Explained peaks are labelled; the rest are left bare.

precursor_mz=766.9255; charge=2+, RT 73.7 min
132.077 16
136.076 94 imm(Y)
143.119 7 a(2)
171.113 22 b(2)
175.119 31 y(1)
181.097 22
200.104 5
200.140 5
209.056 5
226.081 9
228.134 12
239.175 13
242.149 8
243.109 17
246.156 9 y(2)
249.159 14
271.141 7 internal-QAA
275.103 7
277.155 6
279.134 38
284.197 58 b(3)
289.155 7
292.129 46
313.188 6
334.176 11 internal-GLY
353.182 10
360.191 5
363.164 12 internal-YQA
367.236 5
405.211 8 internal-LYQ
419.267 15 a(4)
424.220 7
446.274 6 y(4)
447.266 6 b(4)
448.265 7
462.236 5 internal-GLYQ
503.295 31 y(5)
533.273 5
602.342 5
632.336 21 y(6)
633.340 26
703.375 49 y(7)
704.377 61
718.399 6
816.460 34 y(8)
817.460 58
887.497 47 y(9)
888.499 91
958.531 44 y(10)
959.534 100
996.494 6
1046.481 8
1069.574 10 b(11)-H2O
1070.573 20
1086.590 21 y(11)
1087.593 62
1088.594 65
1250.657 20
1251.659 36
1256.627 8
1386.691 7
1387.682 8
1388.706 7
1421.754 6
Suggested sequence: LGLYQAALAEGSLAR [0.50]; else LGLYQAALAEGSIAR [0.50]
I/L variants: identical fragment masses.
Measured neutral mass: 1531.836 Da

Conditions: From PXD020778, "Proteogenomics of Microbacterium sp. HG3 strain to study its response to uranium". Origin (species): Microbacterium sp. Sample conditions: strain: HG3. Enzymatic digestion was performed using trypsin. Measured on Q Exactive HF.